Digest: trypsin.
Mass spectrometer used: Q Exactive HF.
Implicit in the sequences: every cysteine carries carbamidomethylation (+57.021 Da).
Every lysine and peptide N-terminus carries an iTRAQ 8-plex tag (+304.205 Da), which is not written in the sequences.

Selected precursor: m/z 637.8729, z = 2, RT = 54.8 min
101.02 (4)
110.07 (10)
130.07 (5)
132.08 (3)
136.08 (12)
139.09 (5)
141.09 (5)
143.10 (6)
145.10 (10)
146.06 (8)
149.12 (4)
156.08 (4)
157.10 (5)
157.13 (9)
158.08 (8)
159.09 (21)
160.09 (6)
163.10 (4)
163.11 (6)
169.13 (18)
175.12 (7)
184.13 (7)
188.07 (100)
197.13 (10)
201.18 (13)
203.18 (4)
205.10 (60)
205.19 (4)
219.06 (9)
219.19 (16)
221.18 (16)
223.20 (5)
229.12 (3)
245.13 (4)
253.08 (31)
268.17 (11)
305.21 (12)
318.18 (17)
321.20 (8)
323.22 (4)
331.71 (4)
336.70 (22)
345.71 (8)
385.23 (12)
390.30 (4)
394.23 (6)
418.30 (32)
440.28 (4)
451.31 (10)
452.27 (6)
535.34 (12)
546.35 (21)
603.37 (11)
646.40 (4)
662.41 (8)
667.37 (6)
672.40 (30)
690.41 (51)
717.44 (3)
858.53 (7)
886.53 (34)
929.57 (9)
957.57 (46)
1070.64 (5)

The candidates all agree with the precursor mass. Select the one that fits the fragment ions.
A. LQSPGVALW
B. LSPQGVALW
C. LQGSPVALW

Candidate C, LQGSPVALW.

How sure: secure, 99%
Fragment ions: 159.09 imm W, 205.10 y1, 268.17 internal PVA, 305.21 cleaved tag, 318.18 y2, 390.30 a1, 418.30 b1, 546.35 b2, 603.37 b3, 662.41 a4, 672.40 b4-H2O, 690.41 b4, 858.53 a6, 886.53 b6, 929.57 a7, 957.57 b7, 1070.64 b8